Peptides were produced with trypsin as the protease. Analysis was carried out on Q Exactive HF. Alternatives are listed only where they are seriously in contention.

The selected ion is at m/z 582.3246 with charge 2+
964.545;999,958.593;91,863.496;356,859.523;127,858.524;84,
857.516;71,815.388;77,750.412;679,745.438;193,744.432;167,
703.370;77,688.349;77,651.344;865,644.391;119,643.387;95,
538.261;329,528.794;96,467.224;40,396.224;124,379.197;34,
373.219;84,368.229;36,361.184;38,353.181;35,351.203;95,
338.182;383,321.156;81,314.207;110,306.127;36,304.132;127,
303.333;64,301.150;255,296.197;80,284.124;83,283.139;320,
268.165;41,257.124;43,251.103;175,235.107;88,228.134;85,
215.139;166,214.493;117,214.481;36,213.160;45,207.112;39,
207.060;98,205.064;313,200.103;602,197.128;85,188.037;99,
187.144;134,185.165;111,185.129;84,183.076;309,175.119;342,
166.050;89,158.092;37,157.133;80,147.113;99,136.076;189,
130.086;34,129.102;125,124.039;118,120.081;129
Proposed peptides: {"AQTLVIAEYR": "99%"}
PTMs: none
Elemental formula: C52H86N14O16
Precursor mass error: +0.0 ppm
Matched intensity: 66%
Neutral mass: 1162.635 Da
Explained peaks:
175.119 → y1 +R
338.182 → y2 +Y
467.224 → y3 +E
538.261 → y4 +A
651.344 → y5 +I
750.412 → y6 +V
863.496 → y7 +L
964.545 → y8 +T
200.103 → b2 +AQ
301.150 → b3 +T
158.092 → y1-NH3
321.156 → y2-NH3
183.076 → b2-NH3
283.139 → b3-H2O
284.124 → b3-NH3
396.224 → b4-H2O
157.133 → int(IA-CO)
185.129 → int(IA)
185.165 → int(LV-CO)
187.144 → int(TL-CO)
197.128 → int(TL-H2O)
213.160 → int(LV)
215.139 → int(TL)
296.197 → int(TLV-H2O)
314.207 → int(TLV)
136.076 → imm. Y